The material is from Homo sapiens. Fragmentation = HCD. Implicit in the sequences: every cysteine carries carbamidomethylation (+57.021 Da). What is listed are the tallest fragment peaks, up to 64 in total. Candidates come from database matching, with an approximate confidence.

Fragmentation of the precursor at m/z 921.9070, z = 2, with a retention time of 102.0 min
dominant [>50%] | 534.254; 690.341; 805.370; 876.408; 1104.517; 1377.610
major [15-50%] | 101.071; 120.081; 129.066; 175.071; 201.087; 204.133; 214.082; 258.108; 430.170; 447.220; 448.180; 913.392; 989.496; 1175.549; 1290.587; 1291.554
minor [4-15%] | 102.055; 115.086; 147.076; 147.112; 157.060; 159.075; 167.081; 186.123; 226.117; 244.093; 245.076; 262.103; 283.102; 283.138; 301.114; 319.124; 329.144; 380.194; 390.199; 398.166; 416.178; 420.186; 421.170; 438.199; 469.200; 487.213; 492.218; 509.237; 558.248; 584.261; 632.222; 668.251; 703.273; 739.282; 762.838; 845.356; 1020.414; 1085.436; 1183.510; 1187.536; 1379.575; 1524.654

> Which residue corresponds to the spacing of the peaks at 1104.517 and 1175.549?
gap=71.032; residue=alanine (A); residue mass=71.037

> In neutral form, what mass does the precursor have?
The calculation (m/z − 1.00728) × 2 returns 1841.799 Da.

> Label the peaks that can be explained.
147.11 [y1], 204.13 [y2], 390.20 [y4], 447.22 [y5], 534.25 [y6], 690.34 [y8], 805.37 [y9], 876.41 [y10], 989.50 [y11], 1104.52 [y12], 1175.55 [y13], 1290.59 [y14], 1377.61 [y15], 1524.65 [y16], 762.84 [y16++], 175.07 [b2], 319.12 [b4], 668.25 [b7], 739.28 [b8], 186.12 [y2-H2O], 157.06 [b2-H2O], 214.08 [b3-H2O], 301.11 [b4-H2O], 448.18 [b5-H2O], 1020.41 [b11-H2O], 1291.55 [b14-H2O], 147.08 [a2], 913.39 [p-NH3++], 244.09 [int(ADG)], 421.17 [int(FSDA)], 102.06 [immonium E], 120.08 [immonium F]

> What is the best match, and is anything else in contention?
SSGSFSDADLADGVSGGEGK
Posterior probability: 99%
Close rivals: -

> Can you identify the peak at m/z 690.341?
m/z: 690.341 | Ion: y8 | Description: the last 8 residues (GVSGGEGK), charge 1+

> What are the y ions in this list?
y1, y2, y4, y5, y6, y8, y9, y10, y11, y12, y13, y14, y15 and y16.

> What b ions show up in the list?
b2, b4, b7 and b8.

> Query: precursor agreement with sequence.
The calculated m/z is 921.9030, so the error is +4.3 ppm.